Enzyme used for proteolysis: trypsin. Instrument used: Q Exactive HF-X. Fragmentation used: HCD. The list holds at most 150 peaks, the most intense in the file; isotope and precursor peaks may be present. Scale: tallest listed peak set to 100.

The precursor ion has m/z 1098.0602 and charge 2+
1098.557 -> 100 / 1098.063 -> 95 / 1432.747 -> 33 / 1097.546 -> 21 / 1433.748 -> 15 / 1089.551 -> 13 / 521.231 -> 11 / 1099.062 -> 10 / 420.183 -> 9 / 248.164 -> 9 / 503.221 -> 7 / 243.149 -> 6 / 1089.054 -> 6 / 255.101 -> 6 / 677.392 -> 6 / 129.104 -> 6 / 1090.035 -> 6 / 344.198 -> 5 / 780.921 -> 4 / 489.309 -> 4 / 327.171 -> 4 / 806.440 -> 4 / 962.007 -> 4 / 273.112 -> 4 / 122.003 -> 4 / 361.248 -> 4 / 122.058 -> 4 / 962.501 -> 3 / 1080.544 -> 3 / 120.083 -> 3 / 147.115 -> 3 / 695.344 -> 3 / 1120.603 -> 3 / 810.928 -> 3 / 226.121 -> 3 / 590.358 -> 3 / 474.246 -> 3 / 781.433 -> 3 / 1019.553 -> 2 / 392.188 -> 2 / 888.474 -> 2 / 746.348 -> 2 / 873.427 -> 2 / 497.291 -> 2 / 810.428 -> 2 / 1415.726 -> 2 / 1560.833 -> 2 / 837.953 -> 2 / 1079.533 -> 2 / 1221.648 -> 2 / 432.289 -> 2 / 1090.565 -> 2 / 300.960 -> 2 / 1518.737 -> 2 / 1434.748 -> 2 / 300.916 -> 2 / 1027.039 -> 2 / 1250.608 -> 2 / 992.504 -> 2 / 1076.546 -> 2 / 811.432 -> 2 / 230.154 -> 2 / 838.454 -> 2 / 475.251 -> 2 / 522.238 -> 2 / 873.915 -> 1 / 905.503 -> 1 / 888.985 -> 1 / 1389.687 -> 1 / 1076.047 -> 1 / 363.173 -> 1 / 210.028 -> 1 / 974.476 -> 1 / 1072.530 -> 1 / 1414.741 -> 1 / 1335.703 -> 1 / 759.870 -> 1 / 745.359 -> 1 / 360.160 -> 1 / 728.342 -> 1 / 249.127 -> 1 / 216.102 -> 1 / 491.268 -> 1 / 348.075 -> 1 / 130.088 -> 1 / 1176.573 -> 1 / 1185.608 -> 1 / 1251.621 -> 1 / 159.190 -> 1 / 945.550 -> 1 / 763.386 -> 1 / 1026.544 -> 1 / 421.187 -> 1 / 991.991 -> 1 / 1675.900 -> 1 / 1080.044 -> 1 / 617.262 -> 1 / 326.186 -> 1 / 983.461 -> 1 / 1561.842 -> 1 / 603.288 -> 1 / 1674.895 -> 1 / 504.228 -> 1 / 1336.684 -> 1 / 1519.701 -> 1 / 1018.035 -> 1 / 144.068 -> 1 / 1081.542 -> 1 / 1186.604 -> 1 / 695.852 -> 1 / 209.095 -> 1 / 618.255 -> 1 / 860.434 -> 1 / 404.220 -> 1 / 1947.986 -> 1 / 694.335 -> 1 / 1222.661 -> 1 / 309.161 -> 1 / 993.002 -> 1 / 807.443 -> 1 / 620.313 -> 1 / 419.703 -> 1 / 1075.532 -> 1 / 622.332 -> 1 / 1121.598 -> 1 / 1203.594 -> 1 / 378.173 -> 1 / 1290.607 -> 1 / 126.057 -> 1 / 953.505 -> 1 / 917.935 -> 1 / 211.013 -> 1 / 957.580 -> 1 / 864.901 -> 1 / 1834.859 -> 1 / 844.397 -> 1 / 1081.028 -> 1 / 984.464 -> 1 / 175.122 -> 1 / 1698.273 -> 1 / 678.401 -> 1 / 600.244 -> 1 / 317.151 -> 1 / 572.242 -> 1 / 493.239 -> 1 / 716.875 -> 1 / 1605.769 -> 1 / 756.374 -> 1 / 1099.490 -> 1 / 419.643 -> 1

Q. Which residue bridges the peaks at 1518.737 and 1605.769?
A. The two peaks differ by 87.032; this matches serine (S), residue mass 87.032.

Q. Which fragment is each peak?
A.
147.115  y1 +K
248.164  y2 +T
361.248  y3 +I
432.289  y4 +A
489.309  y5 +G
590.358  y6 +T
677.392  y7 +S
806.440  y8 +E
905.503  y9 +V
1019.553  y10 +N
1120.603  y11 +T
1221.648  y12 +T
1335.703  y13 +N
1432.747  y14 +P
716.875  y14²⁺
1560.833  y15 +K
780.921  y15²⁺
1674.895  y16 +N
837.953  y16²⁺
888.474  y17²⁺ +T
962.007  y18²⁺ +F
1026.544  y19²⁺ +E
144.068  b1 +[Acetyl]-T
273.112  b2 +E
420.183  b3 +F
521.231  b4 +T
860.434  b7 +NKP
974.476  b8 +N
1075.532  b9 +T
1176.573  b10 +T
1290.607  b11 +N
1389.687  b12 +V
695.344  b12²⁺
1518.737  b13 +E
759.870  b13²⁺
1605.769  b14 +S
1834.859  b17 +TGA
917.935  b17²⁺
129.104  y1-H2O
130.088  y1-NH3
230.154  y2-H2O
1414.741  y14-H2O
1415.726  y14-NH3
953.505  y18-NH3²⁺
255.101  b2-H2O
503.221  b4-H2O
617.262  b5-H2O
618.255  b5-NH3
745.359  b6-H2O
746.348  b6-NH3
873.915  b16-NH3²⁺
392.188  a3
493.239  a4
1089.054  prec-H2O²⁺
1089.551  prec-NH3²⁺
1098.063  prec²⁺
216.102  int TN
243.149  int NK
249.127  int FT
317.151  int NTT
326.186  int TNK-H2O
344.198  int TNK
360.160  int EFT-H2O
363.173  int FTN
378.173  int EFT
491.268  int FTNK
120.083  F immonium
421.187  b3 M+1
504.228  b4-H2O M+1
522.238  b4 M+1
678.401  y7 M+1
695.852  b12²⁺ M+1
807.443  y8 M+1
838.454  y16²⁺ M+1
962.501  y18²⁺ M+1
1027.039  y19²⁺ M+1
1098.557  prec²⁺ M+1
1099.062  prec²⁺ M+2
1121.598  y11 M+1
1222.661  y12 M+1
1433.748  y14 M+1
1434.748  y14 M+2
1561.842  y15 M+1
1675.900  y16 M+1

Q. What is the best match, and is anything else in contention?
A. [Acetyl]-TEFTNKPNTTNVESTGAITK - confident

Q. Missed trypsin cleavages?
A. No site was missed.

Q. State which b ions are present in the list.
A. b1, b2, b3, b4, b7, b8, b9, b10, b11, b12, b13, b14 and b17.

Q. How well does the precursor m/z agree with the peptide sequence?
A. From the calculated m/z, 1098.0450, an error of +13.9 ppm follows.